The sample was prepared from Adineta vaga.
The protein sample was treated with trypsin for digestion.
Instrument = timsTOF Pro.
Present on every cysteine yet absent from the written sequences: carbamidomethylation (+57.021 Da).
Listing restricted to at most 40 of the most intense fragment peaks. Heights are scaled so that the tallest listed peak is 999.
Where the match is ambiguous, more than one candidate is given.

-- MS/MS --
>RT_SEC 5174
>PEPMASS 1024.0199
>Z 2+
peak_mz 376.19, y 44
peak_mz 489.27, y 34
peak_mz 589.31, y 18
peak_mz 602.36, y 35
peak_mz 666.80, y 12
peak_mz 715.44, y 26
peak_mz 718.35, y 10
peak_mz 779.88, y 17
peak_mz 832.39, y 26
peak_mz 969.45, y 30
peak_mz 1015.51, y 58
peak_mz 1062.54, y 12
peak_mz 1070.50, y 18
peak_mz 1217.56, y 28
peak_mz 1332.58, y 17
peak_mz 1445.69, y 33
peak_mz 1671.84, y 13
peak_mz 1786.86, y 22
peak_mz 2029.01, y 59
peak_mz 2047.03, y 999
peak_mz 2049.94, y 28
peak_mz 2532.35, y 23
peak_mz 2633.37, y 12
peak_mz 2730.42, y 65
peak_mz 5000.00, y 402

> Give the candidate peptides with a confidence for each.
FLDILLDFTHNENNSVR
Match confidence: 0.99
Close rivals: none found

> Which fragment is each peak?
  589.31 y5+
  718.35 y6+
  832.39 y7+
  969.45 y8+
  1070.50 y9+
  1217.56 y10+
  1332.58 y11+
  666.80 y11++
  1445.69 y12+
  779.88 y13++
  1671.84 y14+
  1786.86 y15+
  376.19 b3+
  489.27 b4+
  602.36 b5+
  715.44 b6+
  1015.51 p-NH3++
  2047.03 p+

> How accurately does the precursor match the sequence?
The deviation from the calculated m/z of 1024.0158 is +4.0 ppm.

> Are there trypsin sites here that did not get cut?
Zero missed sites.